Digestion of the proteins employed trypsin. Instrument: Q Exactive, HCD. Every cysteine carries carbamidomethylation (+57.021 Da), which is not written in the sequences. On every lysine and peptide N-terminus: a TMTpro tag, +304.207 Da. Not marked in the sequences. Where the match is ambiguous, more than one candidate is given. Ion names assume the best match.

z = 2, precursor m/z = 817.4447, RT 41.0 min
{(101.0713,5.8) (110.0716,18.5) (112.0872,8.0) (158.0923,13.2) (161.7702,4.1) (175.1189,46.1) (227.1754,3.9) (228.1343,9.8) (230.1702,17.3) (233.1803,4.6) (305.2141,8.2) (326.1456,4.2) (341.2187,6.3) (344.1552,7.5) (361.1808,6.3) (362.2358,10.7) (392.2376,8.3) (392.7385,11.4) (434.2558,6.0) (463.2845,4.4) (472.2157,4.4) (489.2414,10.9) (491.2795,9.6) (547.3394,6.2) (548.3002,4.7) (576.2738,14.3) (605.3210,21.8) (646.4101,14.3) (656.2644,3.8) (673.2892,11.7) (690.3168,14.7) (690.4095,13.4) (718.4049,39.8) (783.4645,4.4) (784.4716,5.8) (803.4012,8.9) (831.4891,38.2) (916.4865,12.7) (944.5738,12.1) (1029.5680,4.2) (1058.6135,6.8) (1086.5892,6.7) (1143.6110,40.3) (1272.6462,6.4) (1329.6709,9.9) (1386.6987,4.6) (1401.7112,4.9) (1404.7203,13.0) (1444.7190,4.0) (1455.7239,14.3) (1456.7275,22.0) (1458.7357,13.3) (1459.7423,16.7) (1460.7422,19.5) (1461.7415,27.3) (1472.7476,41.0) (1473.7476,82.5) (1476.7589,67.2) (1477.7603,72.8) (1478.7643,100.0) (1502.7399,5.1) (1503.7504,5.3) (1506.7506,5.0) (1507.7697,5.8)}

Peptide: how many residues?
Length: 13 residues.

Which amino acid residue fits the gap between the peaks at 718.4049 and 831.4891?
Gap 113.0842: leucine or isoleucine (L/I), residue mass 113.0841.

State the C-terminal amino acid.
R (arginine).

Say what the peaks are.
y(1) at 175.1189; y(3) at 361.1808; y(4) at 489.2414; y(5) at 576.2738; y(6) at 690.3168; y(7) at 803.4012; y(8) at 916.4865; y(9) at 1029.5680; y(10) at 1086.5892; y(11) at 1143.6110; y(12) at 1272.6462; b(1) at 362.2358; b(2) at 491.2795; b(3) at 548.3002; b(4) at 605.3210; b(5) at 718.4049; b(6) at 831.4891; b(7) at 944.5738; b(8) at 1058.6135; y(1)-NH3 at 158.0923; y(3)-NH3 at 344.1552; y(4)-NH3 at 472.2157; y(6)-NH3 at 673.2892; a(2) at 463.2845; a(5) at 690.4095; int. GGI at 228.1343; int. LIN at 341.2187; Q immonium at 101.0713; R-NH3 immonium at 112.0872; cleaved tag at 305.2141

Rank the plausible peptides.
GEGGILINSQGER
Est. probability: 99%
Also possible: -

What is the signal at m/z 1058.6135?
The ion at m/z 1058.6135 is b(8), corresponding to the first 8 residues (GEGGILIN), charge 1+.

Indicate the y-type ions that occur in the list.
y1, y3, y4, y5, y6, y7, y8, y9, y10, y11 and y12.

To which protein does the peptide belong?
Succinate dehydrogenase [ubiquinone] flavoprotein subunit, mitochondrial (SDHA, P31040), residues 313 to 325.